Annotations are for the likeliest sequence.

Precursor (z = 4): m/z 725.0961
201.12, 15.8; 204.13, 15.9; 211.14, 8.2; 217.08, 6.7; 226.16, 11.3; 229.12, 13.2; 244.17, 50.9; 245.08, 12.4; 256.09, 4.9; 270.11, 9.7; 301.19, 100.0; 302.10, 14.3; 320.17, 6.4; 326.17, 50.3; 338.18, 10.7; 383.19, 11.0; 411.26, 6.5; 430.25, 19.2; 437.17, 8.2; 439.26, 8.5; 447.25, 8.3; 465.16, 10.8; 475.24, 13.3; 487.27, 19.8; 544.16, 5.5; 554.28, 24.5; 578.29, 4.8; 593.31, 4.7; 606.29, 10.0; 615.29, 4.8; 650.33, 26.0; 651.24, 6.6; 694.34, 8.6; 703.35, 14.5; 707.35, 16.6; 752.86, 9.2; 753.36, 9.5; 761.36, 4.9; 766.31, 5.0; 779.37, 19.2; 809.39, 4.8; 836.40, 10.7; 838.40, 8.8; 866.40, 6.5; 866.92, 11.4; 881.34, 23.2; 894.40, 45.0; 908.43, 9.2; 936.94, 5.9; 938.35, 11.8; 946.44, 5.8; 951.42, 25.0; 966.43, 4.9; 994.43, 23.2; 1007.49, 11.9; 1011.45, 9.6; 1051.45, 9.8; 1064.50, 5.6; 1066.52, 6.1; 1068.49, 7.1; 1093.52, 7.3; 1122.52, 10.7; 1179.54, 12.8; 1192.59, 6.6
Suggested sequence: no confident match

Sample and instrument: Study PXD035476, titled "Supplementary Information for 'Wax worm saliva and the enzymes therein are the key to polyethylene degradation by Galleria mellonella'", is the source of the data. Organism(s): Galleria mellonella. Experimental condition: material: saliva; time: larva; medium: beeswax. Digestion: trypsin. Instrument | Q Exactive HF.